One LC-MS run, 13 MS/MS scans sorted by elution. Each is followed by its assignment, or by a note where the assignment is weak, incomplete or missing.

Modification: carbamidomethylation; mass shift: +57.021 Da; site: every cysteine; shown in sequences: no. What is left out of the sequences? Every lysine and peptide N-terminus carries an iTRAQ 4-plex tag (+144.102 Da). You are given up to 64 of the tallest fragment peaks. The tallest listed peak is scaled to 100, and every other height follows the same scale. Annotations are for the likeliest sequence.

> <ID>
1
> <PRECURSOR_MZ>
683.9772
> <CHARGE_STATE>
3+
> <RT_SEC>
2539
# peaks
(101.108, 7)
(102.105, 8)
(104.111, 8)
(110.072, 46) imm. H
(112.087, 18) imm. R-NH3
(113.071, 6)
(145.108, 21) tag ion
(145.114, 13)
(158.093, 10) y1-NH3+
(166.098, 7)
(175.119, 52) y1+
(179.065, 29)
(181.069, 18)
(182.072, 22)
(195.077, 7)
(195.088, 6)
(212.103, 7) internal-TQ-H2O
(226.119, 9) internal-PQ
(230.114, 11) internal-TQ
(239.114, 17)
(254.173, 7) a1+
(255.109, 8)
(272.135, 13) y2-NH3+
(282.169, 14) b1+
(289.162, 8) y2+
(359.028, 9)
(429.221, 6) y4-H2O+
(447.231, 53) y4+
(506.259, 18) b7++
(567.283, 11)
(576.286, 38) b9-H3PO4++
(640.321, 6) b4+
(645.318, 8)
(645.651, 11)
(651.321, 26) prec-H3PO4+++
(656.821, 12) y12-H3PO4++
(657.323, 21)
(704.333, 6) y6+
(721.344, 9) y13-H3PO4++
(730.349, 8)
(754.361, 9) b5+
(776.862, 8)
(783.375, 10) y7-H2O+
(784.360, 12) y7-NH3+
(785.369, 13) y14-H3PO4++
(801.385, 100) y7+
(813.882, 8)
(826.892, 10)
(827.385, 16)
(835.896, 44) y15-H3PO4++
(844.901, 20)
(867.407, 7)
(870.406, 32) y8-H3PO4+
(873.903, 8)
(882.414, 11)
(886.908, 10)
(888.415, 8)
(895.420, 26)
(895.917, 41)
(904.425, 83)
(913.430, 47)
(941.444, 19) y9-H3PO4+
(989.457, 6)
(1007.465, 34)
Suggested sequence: HTQENTRAS(+79.97)PQEGTNR (prob. 99%)
Mods: phosphorylation on S9; Precursor mass error: -2.4 ppm

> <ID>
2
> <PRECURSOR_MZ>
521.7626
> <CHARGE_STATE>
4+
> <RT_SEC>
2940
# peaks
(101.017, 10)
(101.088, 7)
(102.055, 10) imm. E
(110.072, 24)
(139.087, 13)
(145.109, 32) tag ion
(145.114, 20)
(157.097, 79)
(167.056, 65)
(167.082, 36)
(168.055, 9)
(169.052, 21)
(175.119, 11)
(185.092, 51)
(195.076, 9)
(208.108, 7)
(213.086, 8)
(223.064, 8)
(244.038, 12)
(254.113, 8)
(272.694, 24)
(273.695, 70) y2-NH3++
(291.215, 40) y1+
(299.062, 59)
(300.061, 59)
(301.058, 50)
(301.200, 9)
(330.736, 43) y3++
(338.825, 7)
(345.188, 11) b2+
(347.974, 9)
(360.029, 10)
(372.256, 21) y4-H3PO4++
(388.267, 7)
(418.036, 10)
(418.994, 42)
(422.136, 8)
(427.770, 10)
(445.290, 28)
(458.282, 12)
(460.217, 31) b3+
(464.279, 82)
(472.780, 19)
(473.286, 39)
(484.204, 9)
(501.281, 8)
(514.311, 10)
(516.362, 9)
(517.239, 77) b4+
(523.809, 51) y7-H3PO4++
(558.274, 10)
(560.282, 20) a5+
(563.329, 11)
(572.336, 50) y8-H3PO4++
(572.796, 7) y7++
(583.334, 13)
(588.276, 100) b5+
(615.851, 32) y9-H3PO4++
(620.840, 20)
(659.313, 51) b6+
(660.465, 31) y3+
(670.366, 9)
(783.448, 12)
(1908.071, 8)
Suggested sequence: AEDGAAPSPSSET(+79.97)PKK (prob. 95%)
Mods: phosphorylation on T13; Precursor mass error: +0.6 ppm

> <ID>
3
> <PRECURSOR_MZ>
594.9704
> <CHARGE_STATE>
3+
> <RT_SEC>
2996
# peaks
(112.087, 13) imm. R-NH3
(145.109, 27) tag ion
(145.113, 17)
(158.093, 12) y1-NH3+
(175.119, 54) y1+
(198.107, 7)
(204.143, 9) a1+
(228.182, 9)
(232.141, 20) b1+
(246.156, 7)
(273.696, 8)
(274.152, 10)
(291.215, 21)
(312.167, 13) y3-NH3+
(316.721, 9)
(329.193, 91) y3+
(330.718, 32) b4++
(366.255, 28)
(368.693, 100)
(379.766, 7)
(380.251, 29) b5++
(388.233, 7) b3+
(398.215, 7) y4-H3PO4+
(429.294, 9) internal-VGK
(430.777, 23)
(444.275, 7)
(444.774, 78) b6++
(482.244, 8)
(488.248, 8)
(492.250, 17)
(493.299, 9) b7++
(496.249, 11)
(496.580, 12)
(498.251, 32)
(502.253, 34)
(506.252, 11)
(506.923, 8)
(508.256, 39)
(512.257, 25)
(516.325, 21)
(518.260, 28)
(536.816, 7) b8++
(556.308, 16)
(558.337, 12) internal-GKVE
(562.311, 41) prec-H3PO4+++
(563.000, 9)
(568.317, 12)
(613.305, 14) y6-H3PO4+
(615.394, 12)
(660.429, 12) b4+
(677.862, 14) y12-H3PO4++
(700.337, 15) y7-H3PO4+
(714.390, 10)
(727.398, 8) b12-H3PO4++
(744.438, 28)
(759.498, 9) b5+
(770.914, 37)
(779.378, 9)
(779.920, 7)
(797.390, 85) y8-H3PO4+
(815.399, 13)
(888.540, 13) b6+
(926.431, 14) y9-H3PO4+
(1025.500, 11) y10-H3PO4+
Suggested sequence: SVGKVEPSSQS(+79.97)PGR (prob. 98%)
Mods: phosphorylation on S11; Precursor mass error: -1.3 ppm

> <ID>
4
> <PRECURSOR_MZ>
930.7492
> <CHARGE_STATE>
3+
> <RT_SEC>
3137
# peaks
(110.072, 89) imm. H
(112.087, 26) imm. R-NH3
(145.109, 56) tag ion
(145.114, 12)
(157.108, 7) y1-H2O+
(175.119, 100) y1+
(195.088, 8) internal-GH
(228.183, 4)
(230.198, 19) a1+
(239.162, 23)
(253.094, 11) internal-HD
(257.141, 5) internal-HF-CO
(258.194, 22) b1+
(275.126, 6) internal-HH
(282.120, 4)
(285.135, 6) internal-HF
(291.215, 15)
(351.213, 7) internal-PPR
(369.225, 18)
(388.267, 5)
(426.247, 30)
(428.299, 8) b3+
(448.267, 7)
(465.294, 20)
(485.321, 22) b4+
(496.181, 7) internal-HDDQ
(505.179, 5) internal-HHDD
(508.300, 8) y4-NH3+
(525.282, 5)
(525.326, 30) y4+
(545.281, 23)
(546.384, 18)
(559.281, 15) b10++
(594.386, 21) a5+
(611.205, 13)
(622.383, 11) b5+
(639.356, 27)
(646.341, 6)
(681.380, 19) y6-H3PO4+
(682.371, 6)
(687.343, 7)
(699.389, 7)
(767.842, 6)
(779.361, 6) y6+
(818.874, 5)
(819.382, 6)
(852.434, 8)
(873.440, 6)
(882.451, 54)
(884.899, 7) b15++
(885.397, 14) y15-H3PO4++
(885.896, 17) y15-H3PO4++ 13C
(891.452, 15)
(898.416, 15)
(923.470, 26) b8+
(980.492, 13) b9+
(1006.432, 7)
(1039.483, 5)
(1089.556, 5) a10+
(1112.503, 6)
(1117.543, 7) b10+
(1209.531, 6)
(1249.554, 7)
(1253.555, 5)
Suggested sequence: LLGGHGEDGHFHHDDQDSS(+79.97)PPRR (prob. 85%); else LLGGHGEDGHFHHDDQDS(+79.97)SPPRR (prob. 15%)
Mods: phosphorylation on S19; Precursor mass error: +2.9 ppm

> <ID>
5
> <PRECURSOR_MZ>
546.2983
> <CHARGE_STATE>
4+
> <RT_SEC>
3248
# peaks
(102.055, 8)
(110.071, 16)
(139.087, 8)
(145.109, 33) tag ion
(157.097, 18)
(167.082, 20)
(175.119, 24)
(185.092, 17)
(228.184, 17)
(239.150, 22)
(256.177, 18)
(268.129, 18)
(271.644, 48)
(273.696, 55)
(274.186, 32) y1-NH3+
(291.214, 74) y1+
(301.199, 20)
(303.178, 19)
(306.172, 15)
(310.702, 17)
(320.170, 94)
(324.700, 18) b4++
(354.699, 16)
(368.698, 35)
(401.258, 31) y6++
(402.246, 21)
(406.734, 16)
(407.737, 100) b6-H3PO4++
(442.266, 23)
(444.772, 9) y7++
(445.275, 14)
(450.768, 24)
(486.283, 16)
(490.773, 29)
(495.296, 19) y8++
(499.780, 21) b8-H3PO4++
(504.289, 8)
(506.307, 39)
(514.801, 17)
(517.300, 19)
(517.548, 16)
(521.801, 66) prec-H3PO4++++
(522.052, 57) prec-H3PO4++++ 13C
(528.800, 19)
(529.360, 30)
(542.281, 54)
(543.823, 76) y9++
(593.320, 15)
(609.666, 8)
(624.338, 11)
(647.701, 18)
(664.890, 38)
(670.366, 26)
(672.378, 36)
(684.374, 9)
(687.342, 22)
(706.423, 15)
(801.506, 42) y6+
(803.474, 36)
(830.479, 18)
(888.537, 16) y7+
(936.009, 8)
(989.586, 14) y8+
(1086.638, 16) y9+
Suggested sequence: SGKSPS(+79.97)PSPTSPGSLRK (prob. 85%)
Mods: phosphorylation on S6; Precursor mass error: +5.5 ppm

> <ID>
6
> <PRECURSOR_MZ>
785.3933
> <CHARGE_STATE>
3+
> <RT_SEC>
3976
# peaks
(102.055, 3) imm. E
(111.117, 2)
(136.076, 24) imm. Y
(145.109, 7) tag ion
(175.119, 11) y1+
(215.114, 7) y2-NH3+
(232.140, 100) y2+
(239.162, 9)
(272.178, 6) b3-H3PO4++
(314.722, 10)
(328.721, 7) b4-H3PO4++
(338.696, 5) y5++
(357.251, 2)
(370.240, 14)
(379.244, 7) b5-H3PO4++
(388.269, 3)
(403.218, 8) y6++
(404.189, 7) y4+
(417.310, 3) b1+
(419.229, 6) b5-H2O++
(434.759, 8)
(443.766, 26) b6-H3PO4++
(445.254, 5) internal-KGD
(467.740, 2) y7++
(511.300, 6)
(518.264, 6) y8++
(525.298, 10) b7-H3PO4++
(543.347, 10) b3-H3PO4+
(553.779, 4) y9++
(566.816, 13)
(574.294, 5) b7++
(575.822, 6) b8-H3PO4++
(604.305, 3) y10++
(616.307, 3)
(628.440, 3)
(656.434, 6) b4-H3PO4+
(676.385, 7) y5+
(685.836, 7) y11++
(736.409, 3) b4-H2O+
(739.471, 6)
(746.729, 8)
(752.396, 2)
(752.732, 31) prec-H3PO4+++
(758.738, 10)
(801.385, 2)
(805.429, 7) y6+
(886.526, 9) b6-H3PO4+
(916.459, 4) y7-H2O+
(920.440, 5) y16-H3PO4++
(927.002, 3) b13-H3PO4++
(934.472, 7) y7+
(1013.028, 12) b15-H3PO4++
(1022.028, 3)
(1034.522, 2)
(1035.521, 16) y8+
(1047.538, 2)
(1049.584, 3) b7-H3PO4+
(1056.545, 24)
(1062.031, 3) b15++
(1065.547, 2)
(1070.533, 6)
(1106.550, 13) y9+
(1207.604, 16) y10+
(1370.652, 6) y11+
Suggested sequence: KGS(+79.97)ITEYTATEEKGDGR (prob. 99%)
Mods: phosphorylation on S3; Precursor mass error: +2.2 ppm

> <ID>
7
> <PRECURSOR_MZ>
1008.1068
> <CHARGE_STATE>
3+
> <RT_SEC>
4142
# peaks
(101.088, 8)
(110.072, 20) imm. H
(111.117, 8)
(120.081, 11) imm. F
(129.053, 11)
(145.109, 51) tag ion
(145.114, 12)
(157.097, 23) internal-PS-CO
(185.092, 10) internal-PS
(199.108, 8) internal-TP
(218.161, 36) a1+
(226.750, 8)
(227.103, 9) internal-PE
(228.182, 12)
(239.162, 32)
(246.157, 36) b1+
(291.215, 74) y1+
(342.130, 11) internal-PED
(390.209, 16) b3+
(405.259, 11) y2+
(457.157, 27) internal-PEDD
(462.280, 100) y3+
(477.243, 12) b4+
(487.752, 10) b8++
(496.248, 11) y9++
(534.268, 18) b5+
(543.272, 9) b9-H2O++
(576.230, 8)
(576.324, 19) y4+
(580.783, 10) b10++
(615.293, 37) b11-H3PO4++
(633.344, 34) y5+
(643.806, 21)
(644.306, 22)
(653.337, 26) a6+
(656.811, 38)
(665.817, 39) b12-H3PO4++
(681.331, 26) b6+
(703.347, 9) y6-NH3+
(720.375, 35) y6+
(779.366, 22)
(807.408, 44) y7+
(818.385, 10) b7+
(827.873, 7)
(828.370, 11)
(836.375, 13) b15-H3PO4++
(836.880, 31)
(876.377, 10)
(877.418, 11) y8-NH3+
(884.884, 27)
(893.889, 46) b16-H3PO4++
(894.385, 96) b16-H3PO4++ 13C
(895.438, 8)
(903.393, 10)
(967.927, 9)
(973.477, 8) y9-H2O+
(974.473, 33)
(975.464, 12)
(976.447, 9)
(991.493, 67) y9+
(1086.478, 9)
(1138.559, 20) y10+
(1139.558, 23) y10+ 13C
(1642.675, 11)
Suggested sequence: TSGSGFHREGS(+79.97)TPEDDFPSSSGNGNK (prob. 85%); else TSGSGFHREGST(+79.97)PEDDFPSSSGNGNK (prob. 15%)
Mods: phosphorylation on S11; Precursor mass error: +0.1 ppm

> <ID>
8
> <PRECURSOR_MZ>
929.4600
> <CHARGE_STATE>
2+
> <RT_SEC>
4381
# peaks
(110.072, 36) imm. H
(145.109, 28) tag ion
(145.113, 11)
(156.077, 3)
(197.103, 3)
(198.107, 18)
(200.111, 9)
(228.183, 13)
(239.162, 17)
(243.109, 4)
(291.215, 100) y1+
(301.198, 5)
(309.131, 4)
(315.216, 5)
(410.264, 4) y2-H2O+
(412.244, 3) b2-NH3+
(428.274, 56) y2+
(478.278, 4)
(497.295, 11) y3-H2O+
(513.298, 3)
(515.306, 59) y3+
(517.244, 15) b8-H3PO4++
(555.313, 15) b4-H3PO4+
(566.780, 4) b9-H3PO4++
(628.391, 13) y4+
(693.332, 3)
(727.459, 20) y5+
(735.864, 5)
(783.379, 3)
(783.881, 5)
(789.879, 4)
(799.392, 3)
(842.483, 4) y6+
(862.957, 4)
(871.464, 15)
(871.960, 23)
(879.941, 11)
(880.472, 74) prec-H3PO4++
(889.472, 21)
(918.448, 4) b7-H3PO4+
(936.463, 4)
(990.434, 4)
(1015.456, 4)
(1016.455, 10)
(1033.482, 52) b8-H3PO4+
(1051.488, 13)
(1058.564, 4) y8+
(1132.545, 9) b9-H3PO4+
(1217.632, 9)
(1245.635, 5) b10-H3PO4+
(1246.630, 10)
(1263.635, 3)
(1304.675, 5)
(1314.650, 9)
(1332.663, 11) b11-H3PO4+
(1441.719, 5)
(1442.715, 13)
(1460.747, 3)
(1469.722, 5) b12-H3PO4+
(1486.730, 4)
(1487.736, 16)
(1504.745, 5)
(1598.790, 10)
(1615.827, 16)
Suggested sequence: RQGS(+79.97)FSEDVISHK (prob. 95%)
Mods: phosphorylation on S4; Precursor mass error: +1.6 ppm

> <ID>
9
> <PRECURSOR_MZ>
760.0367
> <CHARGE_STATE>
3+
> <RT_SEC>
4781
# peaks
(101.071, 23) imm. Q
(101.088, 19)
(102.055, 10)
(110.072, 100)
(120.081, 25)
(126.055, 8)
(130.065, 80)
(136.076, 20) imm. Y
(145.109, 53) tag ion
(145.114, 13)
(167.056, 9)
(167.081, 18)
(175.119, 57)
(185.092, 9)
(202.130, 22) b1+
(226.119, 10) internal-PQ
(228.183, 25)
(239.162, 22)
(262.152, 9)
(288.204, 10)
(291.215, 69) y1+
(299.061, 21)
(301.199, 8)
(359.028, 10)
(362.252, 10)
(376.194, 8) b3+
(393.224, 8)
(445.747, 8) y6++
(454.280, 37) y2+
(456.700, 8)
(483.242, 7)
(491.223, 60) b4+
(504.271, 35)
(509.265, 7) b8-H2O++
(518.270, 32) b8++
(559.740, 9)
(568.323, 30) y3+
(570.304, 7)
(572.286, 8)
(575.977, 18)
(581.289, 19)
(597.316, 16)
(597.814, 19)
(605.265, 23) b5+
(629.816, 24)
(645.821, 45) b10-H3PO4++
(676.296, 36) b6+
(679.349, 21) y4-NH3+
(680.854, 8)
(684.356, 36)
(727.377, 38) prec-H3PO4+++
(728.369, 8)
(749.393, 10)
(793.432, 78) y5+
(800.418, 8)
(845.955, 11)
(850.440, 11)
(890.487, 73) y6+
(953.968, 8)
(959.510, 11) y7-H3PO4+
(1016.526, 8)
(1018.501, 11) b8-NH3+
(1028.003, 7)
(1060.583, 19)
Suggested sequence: GSSDNASKWS(+79.97)PPQNYK (prob. 98%)
Mods: phosphorylation on S10; Precursor mass error: +4.0 ppm

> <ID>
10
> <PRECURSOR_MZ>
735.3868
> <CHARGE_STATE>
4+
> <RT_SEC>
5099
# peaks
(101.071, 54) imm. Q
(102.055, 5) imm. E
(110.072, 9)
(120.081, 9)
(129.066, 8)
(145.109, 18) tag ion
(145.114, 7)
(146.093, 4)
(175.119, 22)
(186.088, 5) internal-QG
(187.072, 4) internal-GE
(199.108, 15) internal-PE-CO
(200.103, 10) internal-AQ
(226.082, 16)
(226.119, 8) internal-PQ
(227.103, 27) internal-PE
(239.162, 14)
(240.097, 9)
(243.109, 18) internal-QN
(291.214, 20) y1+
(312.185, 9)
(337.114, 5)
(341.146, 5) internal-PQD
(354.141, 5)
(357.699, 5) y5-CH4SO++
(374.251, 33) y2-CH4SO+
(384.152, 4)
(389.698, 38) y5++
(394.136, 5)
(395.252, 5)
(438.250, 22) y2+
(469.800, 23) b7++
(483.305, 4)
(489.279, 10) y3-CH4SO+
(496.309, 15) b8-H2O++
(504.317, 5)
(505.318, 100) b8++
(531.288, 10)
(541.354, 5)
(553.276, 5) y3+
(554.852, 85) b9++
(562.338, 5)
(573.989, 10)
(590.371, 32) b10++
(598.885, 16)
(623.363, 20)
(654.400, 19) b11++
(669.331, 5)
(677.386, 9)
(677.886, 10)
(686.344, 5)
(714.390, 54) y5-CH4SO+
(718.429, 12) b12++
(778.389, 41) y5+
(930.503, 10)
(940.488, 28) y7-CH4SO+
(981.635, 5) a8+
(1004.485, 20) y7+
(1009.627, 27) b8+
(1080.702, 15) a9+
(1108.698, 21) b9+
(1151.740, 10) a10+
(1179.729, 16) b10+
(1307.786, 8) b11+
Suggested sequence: VLRPQVTAVAQQNQGEAPEPQDM(+15.99)K (prob. 90%)
Mods: oxidation on M23; Precursor mass error: -1.4 ppm

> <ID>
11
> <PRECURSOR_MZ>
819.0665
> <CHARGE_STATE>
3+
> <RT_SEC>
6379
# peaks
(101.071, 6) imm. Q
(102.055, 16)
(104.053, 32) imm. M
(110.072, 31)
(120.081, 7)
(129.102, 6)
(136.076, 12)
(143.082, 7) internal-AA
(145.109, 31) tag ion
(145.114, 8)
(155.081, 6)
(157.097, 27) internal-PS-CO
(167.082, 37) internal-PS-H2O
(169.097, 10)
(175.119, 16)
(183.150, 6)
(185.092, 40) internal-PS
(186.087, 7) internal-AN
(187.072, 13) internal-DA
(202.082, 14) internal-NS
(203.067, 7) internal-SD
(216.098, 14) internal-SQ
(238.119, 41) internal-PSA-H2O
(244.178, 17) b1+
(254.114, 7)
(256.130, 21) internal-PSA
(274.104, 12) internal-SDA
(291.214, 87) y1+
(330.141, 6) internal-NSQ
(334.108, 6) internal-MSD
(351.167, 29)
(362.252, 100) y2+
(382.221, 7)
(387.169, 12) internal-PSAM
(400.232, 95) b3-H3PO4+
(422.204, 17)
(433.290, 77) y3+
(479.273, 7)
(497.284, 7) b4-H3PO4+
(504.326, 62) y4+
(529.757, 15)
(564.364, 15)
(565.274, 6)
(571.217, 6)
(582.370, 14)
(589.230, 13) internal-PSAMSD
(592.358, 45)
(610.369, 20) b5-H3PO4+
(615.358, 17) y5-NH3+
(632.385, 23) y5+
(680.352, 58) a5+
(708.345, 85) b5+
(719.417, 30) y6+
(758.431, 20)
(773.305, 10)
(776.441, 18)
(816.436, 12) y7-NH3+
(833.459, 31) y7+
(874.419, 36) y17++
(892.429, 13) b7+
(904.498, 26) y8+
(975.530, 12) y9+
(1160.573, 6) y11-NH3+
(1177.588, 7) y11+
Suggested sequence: VSS(+79.97)PLPSPSAMSDAANSQAAAK (prob. 85%); else VS(+79.97)SPLPSPSAMSDAANSQAAAK (prob. 15%)
Mods: phosphorylation on S3; Precursor mass error: +2.9 ppm

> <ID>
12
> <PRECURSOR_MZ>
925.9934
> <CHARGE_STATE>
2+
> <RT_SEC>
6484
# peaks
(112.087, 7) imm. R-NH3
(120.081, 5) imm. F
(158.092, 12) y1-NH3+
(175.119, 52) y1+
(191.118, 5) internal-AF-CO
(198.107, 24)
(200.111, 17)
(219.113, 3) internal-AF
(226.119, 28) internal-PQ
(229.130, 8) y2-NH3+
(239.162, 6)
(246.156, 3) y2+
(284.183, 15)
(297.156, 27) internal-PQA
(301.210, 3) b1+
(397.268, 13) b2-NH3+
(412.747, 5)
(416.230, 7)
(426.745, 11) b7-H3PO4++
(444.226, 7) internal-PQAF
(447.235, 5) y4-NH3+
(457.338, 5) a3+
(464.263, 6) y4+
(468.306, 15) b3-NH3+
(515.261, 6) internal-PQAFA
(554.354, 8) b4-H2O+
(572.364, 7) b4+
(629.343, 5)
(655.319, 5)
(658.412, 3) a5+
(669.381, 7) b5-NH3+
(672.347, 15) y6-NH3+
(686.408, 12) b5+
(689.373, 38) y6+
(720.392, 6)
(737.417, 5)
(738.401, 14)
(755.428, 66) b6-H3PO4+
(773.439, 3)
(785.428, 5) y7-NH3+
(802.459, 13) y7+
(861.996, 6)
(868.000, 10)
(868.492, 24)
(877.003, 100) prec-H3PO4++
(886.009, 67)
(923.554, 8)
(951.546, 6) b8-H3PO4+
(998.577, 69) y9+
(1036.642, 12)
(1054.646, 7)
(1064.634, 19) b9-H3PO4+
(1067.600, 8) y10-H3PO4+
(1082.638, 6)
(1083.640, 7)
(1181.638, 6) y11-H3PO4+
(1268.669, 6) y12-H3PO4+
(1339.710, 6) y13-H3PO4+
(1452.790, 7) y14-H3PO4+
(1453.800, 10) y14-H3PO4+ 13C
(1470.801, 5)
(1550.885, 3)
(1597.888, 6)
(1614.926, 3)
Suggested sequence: RLASNS(+79.97)PVLPQAFAR (prob. 99%)
Mods: phosphorylation on S6; Precursor mass error: +2.0 ppm

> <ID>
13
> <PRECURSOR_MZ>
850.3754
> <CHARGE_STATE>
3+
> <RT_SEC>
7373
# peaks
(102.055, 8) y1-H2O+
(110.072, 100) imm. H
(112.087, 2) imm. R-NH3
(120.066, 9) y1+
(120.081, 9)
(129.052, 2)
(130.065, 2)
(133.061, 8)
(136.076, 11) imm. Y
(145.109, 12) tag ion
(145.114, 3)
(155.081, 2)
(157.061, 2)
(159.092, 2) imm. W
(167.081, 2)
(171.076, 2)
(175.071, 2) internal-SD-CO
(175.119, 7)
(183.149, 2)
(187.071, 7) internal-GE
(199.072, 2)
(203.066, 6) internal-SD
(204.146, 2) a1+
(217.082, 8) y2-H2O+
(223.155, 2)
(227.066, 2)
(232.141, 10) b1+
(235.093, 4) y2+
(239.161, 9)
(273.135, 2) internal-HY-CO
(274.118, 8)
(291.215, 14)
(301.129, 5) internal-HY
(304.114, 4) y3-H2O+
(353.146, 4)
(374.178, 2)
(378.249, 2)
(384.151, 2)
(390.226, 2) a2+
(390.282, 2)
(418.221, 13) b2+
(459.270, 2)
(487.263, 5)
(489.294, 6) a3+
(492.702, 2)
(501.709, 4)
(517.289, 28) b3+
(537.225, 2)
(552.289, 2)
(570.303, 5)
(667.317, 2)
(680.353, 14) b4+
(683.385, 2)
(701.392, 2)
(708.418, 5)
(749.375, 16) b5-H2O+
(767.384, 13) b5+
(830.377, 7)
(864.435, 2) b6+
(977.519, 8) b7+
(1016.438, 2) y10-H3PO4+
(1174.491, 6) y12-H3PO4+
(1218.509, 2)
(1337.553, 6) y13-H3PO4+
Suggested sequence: SWVYSPLHYSARPAS(+79.97)DGESDT (prob. 65%); else SWVYSPLHYS(+79.97)ARPASDGESDT (prob. 20%); else SWVYSPLHYSARPASDGES(+79.97)DT (prob. 10%)

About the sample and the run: Organism: Mus musculus. The study asks how type I interferon (IFN-α) changes protein phosphorylation in the brain. Primary mouse microglia and astrocytes were treated with IFN-α for 0, 5, 15 and 30 min, and cerebella of transgenic GIFN39 mice with brain-targeted IFN-α production were compared with wild-type mice. Conditions were multiplexed with isobaric labels, and peptides were split into phospho-enriched and non-phosphorylated populations with HILIC fractionation. Sample details: material: primary astrocytes; extract: singly phosphorylated peptides; fraction: 2. The peptides result from digestion with trypsin. Acquisition was done on Q Exactive.